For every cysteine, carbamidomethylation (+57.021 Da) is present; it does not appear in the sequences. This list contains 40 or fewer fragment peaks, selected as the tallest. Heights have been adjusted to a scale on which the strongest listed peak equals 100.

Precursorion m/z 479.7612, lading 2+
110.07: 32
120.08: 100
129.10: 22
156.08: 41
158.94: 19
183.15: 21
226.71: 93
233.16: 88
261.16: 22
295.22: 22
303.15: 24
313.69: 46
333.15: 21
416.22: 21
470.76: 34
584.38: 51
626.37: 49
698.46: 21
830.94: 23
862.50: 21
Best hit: QGFPIIFH, probability 0.98
Elemental formula: C48H67N11O10
Explained intensity: 62%
Backbone bonds with an ion: 4 of 7
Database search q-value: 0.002
Specificity: one end was not made by the enzyme
Fragment ions: 110.07 [imm H], 120.08 [imm F], 156.08 [y1], 233.16 [internal IF-CO], 261.16 [internal IF], 303.15 [y2], 313.69 [y5 2+], 333.15 [b3], 416.22 [y3], 470.76 [precursor-H2O 2+], 626.37 [y5]

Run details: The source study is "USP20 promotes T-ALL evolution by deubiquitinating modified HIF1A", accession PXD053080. Sample: Homo sapiens. Recorded for this sample: material: cell lysate immunoprecipitate; genotype: USP20-Flag overexpression; treatment: control IgG pull-down. The digesting enzyme was trypsin. Analysis was carried out on Orbitrap Exploris 480. Processing: isotope clusters collapsed and converted to charge 1; other peaks left as measured.